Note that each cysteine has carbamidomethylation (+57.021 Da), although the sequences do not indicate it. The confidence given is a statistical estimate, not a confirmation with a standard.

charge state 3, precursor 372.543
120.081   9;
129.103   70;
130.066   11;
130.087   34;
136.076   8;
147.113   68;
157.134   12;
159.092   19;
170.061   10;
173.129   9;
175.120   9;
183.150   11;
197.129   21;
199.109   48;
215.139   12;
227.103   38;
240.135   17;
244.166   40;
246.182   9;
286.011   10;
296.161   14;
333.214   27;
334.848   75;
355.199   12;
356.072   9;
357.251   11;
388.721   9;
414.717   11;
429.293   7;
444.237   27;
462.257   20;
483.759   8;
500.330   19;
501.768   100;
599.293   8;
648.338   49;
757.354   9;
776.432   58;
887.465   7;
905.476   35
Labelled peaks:
ion	m/z
y1	147.113
y2	246.182
y3	333.214
y4	462.257
y5	648.338
y6	776.432
y6^2	388.721
y7	905.476
y8^2	501.768
y8^3	334.848
y1-18	129.103
y1-17	130.087
y7-18	887.465
a2	183.150
internal-PE-28	199.109
internal-PE	227.103
internal-PEK	355.199
internal-PEKWES	757.354
W immonium	159.092
ID: LPEKWESVK (0.99)
Formula: C52H82N12O15; Calculated mass: 1114.6023 Da; Bonds covered: 8 of 8; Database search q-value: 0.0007; Taxon: Homo sapiens; Order not shown by the fragments: none

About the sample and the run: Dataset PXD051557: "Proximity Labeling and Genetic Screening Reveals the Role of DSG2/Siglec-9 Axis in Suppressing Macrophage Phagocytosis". Sample organism: Homo sapiens. Experimental condition: strain: A375 melanoma cell line; material: cells; extract: streptavidin enrichment of biotinylated proteins. Peptides were generated by digestion with trypsin. Data were collected with HCD fragmentation on Q Exactive.